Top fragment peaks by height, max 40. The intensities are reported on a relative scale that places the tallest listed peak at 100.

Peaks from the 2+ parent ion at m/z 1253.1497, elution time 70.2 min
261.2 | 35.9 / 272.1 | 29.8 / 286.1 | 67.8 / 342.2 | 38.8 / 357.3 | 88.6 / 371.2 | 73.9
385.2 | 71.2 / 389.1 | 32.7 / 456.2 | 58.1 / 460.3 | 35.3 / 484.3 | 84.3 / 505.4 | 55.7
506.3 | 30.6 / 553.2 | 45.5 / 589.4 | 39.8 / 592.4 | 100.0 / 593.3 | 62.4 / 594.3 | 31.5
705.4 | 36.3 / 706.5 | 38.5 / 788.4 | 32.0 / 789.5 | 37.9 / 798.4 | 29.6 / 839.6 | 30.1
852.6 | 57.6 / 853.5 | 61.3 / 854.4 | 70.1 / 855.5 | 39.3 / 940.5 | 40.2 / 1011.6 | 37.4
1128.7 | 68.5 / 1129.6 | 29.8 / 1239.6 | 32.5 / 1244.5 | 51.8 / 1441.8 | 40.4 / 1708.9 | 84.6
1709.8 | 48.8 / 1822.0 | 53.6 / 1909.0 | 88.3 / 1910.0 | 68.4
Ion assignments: y2 +NK at 261.2, y4 +AQ at 460.3, y5 +E at 589.4, y7 +HL at 839.6, y8 +T at 940.5, y10 +GM at 1128.7, y13 +NAQ at 1441.8, y16 +D(-18.01)GI at 1708.9, y17 +I at 1822.0, y18 +S at 1909.0, y19²⁺ +L at 1011.6, b3 +IGD at 286.1, b4 +V at 385.2, b5 +V at 484.3, y3-H2O at 371.2, a4 at 357.3, precursor-H2O²⁺ at 1244.5, y10 13C at 1129.6, y16 13C at 1709.8, y18 13C at 1910.0
Call: IGDVVLSID(-18.01)GINAQGMTHLEAQNK (prob. 0.70); IGDVVLS(-18.01)IDGINAQGMTHLEAQNK (prob. 0.10); something unlisted (prob. 0.20)
The peaks do not settle the modification site.
Taxon: Homo sapiens | Observed mass: 2504.285 Da

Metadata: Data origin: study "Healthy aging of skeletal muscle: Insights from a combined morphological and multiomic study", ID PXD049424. The sample was obtained from Homo sapiens. Label-free proteomic profiling of healthy human skeletal muscle biopsies from two groups, to describe molecular differences in muscle under physiological conditions. The proteomes of the two groups were compared as part of a combined morphological, transcriptomic and proteomic study. Sample details: material: skeletal muscle biopsy; clinical group: healthy (no neuromuscular disorder); extract: whole tissue protein lysate, tryptic digest. The protease used was trypsin. Fragmentation by HCD; spectra measured on Orbitrap Fusion Lumos. Fragment m/z values are accurate only to about 0.5.